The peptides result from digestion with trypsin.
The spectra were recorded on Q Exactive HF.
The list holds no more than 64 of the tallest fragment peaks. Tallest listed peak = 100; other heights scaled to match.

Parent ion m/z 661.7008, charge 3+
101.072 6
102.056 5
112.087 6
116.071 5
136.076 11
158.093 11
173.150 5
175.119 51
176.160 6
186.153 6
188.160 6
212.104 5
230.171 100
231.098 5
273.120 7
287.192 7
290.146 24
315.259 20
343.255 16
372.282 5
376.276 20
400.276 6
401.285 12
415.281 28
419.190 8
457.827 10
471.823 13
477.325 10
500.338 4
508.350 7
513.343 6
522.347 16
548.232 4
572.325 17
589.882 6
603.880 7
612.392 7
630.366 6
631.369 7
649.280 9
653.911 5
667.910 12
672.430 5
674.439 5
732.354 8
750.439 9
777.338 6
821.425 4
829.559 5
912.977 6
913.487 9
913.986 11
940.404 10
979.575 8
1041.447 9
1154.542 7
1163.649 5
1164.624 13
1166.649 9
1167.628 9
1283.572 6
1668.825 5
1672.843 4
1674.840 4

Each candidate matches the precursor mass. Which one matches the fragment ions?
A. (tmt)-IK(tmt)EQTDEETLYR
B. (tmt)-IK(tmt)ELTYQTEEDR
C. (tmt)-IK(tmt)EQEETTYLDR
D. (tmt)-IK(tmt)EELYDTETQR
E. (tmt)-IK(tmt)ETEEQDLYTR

Choose B, (tmt)-IK(tmt)ELTYQTEEDR. b and y ions matched: 6 for A, 17 for B, 7 for C, 6 for D and 6 for E.

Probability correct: 99%
Marked peaks: 175.119 = y1 +R, 290.146 = y2 +D, 419.190 = y3 +E, 548.232 = y4 +E, 649.280 = y5 +T, 777.338 = y6 +Q, 940.404 = y7 +Y, 1041.447 = y8 +T, 1154.542 = y9 +L, 1283.572 = y10 +E, 343.255 = b1 +(tmt)-I, 829.559 = b3 +K(tmt)E, 415.281 = b3^2+, 471.823 = b4^2+ +L, 522.347 = b5^2+ +T, 603.880 = b6^2+ +Y, 667.910 = b7^2+ +Q, 158.093 = y1-NH3, 273.120 = y2-NH3, 513.343 = b5-H2O^2+, 315.259 = a1, 231.098 = internal-TE, 101.072 = imm. Q, 102.056 = imm. E, 112.087 = imm. R-NH3, 136.076 = imm. Y, 230.171 = intact tag